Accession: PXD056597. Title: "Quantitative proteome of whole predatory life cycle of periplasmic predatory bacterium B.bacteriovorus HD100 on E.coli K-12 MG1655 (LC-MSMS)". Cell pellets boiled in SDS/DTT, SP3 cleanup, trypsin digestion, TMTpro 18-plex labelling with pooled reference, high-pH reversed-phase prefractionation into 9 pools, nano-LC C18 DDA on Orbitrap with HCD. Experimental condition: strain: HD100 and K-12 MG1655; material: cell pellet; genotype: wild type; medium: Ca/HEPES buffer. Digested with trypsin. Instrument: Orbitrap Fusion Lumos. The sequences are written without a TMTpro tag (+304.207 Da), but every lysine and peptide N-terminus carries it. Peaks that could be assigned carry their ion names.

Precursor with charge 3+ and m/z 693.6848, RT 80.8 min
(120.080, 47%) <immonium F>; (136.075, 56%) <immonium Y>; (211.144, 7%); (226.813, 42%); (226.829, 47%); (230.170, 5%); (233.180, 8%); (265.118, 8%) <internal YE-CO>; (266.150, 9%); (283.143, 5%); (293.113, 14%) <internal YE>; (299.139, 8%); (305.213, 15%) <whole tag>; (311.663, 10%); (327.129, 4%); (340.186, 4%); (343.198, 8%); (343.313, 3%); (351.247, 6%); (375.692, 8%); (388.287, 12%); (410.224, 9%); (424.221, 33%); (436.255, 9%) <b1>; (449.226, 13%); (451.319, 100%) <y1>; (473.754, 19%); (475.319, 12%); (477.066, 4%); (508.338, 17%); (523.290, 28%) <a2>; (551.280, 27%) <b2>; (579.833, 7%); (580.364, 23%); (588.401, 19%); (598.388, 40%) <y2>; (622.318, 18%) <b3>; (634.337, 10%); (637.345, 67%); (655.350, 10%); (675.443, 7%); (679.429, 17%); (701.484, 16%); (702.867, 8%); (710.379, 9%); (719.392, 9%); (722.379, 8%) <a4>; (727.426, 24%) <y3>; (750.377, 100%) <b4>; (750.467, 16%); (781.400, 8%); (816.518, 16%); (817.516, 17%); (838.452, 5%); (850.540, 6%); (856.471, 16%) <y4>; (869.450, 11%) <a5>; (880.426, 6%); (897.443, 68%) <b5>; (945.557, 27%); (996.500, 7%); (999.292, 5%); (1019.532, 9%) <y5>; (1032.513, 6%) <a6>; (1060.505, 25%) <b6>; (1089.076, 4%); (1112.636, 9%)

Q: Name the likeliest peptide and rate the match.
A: MDAQFYYEEFK
Estimated confidence: 99%

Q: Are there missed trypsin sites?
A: Zero missed sites.

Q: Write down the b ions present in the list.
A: b1, b2, b3, b4, b5 and b6.